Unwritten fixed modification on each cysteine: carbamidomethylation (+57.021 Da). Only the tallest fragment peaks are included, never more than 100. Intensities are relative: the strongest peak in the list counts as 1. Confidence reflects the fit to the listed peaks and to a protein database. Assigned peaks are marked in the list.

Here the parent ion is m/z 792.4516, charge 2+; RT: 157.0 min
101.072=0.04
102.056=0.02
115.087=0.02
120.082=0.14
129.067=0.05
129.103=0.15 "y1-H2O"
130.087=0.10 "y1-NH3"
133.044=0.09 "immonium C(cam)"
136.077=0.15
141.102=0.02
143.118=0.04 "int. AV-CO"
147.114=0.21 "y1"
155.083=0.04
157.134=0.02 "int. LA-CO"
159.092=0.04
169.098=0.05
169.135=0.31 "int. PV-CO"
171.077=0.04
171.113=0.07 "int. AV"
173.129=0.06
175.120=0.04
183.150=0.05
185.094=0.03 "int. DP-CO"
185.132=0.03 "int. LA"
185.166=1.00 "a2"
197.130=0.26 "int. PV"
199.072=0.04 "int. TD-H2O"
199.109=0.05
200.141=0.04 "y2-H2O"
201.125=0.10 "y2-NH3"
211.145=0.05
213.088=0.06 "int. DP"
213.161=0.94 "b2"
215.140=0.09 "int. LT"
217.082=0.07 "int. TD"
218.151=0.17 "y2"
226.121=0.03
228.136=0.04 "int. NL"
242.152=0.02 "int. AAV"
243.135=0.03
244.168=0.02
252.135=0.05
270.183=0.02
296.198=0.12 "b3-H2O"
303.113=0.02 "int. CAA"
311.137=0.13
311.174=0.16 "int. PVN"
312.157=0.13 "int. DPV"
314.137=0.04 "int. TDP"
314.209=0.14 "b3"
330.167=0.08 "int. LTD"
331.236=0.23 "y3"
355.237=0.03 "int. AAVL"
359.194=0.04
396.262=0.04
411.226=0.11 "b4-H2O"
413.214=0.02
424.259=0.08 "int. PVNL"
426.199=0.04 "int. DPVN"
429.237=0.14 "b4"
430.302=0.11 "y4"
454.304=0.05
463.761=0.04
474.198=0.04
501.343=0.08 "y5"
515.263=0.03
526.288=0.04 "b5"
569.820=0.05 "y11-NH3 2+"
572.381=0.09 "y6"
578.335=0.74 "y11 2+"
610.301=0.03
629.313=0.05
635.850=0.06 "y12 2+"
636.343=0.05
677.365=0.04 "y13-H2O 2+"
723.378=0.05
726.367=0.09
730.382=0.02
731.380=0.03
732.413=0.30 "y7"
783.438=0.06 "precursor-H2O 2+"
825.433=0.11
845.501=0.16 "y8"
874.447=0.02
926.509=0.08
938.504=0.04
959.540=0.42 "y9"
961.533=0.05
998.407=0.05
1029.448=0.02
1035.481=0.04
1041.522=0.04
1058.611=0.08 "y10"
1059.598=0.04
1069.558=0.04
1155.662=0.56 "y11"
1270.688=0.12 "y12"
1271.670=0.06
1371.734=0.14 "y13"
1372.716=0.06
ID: VLTDPVNLCAAVLAK
Reliability: very strong
Monoisotopic mass: 1582.8753 Da
Error: +8.4 ppm
Cleavages seen: 13 of 14
Taxon: Homo sapiens
Precursor neutral mass: 1582.889 Da
Order not shown by the fragments: V1-L2

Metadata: Sample origin: Homo sapiens. Sample details: method: Q Exactive, LC-MS/MS. Spectra were acquired by HCD fragmentation.